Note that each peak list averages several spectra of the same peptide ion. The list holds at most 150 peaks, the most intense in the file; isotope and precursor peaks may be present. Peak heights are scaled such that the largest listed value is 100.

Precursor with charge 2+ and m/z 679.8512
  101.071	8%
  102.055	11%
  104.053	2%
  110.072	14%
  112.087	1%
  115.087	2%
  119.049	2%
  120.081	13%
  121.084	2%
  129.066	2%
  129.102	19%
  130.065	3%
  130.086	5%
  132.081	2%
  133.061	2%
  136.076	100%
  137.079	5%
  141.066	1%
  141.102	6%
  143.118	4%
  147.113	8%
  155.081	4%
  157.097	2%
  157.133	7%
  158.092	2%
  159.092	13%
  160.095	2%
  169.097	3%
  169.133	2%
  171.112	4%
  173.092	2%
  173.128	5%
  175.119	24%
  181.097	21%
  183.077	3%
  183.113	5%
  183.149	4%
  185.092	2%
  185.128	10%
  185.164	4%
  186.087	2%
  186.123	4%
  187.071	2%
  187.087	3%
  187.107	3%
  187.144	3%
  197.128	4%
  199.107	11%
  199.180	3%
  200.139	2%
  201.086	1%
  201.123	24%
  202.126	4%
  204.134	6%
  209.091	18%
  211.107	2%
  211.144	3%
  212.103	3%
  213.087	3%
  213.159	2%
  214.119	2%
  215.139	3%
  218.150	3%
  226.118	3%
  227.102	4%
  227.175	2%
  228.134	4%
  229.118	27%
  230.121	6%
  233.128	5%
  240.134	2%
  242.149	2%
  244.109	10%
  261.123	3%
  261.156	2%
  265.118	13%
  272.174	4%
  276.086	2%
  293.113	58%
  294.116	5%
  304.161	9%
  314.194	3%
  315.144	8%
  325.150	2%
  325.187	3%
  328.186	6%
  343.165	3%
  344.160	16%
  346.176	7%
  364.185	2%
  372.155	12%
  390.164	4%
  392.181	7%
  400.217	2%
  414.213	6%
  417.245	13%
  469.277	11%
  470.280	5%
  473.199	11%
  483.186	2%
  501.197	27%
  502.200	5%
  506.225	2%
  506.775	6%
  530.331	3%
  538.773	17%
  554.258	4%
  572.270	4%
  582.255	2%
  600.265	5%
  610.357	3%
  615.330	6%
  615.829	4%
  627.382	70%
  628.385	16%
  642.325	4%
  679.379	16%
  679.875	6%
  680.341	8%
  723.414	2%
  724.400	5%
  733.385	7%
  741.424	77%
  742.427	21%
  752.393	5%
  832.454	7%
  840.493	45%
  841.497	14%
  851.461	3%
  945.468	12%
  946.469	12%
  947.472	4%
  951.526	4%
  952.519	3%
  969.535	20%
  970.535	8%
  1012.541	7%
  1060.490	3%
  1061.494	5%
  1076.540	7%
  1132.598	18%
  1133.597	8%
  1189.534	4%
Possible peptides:
1. EPYEVNPILER [99%]
PTMs: none
Formula: C61H95N15O20
Theoretical neutral mass: 1357.6878 Da
Backbone bonds with an ion: 10 of 10
Residues whose order the peaks leave open: none
Labelled peaks: 102.06 a1; 112.09 imm. R-NH3; 136.08 imm. Y; 137.08 imm. Y 13C; 158.09 y1-NH3; 175.12 y1; 183.15 int. PI-CO; 186.12 int. VN-CO; 199.11 a2; 199.18 int. IL-CO; 201.12 int. EV-CO; 202.13 int. EV-CO 13C; 209.09 b2-H2O; 211.11 int. EV-H2O; 211.14 int. PI; 212.10 int. NP; 214.12 int. VN; 227.10 b2; 227.18 int. IL; 229.12 int. EV; 230.12 int. EV 13C; 233.13 int. PY-CO; 261.12 int. PY; 265.12 int. YE-CO; 293.11 int. YE; 294.12 int. YE 13C; 304.16 y2; 314.19 y5²⁺; 325.15 int. EVN-H2O; 325.19 int. NPI; 343.17 int. EVN; 372.16 b3-H2O; 390.16 b3; 392.18 int. YEV; 400.22 y3-NH3; 417.25 y3; 501.20 b4-H2O; 502.20 b4-H2O 13C; 506.23 int. YEVN; 530.33 y4; 600.27 b5-H2O; 610.36 y5-NH3; 615.33 y10²⁺; 615.83 y10²⁺ 13C; 627.38 y5; 628.39 y5 13C; 723.41 y6-H2O; 724.40 y6-NH3; 741.42 y6; 742.43 y6 13C; 840.49 y7; 841.50 y7 13C; 951.53 y8-H2O; 952.52 y8-H2O 13C; 969.54 y8; 970.54 y8 13C; 1132.60 y9; 1133.60 y9 13C

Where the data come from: Sampled organism(s): Escherichia coli. Method used for fragmentation: HCD.